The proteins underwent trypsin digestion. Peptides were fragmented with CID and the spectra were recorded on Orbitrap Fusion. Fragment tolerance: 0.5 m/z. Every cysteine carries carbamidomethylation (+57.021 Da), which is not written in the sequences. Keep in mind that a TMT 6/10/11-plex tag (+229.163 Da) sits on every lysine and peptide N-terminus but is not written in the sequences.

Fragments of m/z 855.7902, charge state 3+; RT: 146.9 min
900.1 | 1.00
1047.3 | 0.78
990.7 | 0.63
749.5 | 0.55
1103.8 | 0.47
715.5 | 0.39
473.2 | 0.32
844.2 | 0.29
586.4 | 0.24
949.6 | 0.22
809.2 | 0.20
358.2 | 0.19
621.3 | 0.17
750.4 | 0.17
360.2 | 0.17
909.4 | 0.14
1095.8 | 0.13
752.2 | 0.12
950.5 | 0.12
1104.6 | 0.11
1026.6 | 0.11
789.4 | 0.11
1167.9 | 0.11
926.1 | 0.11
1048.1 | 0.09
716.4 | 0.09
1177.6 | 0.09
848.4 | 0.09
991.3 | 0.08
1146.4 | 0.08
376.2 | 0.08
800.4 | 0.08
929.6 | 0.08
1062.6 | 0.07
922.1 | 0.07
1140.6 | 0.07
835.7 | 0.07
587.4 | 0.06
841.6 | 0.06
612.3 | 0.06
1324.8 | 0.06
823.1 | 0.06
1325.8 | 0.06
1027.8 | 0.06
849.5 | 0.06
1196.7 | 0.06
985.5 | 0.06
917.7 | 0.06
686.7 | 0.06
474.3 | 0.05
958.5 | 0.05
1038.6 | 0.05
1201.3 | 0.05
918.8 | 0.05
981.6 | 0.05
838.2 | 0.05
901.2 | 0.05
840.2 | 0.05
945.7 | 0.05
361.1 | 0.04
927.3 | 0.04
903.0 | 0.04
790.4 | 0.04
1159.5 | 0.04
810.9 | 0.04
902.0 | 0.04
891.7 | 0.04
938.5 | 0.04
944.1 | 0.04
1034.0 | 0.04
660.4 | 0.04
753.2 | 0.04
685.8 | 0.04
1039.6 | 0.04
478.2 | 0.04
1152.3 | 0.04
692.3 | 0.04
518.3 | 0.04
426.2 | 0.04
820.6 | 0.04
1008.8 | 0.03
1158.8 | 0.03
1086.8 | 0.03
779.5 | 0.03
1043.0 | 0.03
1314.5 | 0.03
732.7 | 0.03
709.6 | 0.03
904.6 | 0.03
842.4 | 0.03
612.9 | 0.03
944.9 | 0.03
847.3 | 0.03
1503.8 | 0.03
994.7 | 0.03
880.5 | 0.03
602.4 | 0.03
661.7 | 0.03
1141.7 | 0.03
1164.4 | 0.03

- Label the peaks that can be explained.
  y(3) +QGR: 360.2
y(4) +L: 473.2
y(5) +L: 586.4
y(6) +Y: 749.5
y(7) +V: 848.4
y(8) +T: 949.6
y(9) +I: 1062.6
y(10) +D: 1177.6
y(11) +F: 1324.8
y(16)++: 926.1
b(2) +GA: 358.2
b(5) +PPY: 715.5
b(8) +PDV: 1026.6
b(9) +N: 1140.6
b(10)++ +T: 621.3
b(12) +FD: 1503.8
b(12)++: 752.2
b(13)++ +I: 809.2
b(16)++ +TVY: 990.7
b(17)++ +L: 1047.3
b(18)++ +L: 1103.8
b(19)++ +Q: 1167.9
y(19)-H2O++: 1095.8
b(15)-H2O++: 900.1
b(15)++ or b(7)-H2O: 909.4
y(3) iso1: 361.1
y(4) iso1: 474.3
y(5) iso1: 587.4
b(5) iso1: 716.4
y(6) iso1: 750.4
y(7) iso1: 849.5
y(8) iso1: 950.5
b(8) iso1: 1027.8
b(9) iso1: 1141.7
y(11) iso1: 1325.8

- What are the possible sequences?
  GAPPYPDVNTFDITVYLLQGR (confidence 0.99)

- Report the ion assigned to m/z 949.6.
  You are looking at y(8) at m/z 949.6, which corresponds to the last 8 residues (TVYLLQGR), charge 1+.

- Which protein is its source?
  Hepatocyte growth factor receptor (MET, P08581), residues 1280 to 1300.